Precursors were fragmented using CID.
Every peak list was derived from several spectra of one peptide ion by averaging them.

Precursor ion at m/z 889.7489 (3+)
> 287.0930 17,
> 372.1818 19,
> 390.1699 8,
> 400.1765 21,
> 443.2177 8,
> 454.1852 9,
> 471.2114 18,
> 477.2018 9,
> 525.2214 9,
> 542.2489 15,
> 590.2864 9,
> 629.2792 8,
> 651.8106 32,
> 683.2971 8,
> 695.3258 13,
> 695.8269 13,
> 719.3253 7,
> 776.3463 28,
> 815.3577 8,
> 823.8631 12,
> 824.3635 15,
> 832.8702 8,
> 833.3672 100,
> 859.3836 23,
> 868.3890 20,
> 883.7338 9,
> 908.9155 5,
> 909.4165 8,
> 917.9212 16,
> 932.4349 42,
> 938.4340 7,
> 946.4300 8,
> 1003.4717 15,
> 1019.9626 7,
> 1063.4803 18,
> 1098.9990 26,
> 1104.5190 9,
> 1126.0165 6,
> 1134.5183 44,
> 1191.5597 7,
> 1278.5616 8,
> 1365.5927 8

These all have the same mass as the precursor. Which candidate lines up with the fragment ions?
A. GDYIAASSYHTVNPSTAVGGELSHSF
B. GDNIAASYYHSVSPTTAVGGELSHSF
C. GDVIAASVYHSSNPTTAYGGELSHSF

Option B.

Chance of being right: 0.99
Explained peaks: y3+ (390.1699); y4+ (477.2018); y5+ (590.2864); y6+ (719.3253); y7+ (776.3463); y8+ (833.3672); y9+ (932.4349); y10+ (1003.4717); y11+ (1104.5190); y13++ (651.8106); y14++ (695.3258); y18++ (938.4340); y19++ (1019.9626); y20++ (1063.4803); y21++ (1098.9990); y22++ (1134.5183); b3+ (287.0930); b4+ (400.1765); b5+ (471.2114); b6+ (542.2489); b7+ (629.2792); b12+ (1278.5616); b13+ (1365.5927); b13++ (683.2971); b16++ (832.8702); b17++ (868.3890); b18++ (917.9212); b19++ (946.4300); y8-H2O+ (815.3577); b5-NH3+ (454.1852); b6-NH3+ (525.2214); b16-H2O++ (823.8631); b16-NH3++ (824.3635); b17-H2O++ (859.3836); b18-H2O++ (908.9155); b18-NH3++ (909.4165); a4+ (372.1818); a5+ (443.2177); parent-H2O+++ (883.7338); y14++ isotope (695.8269)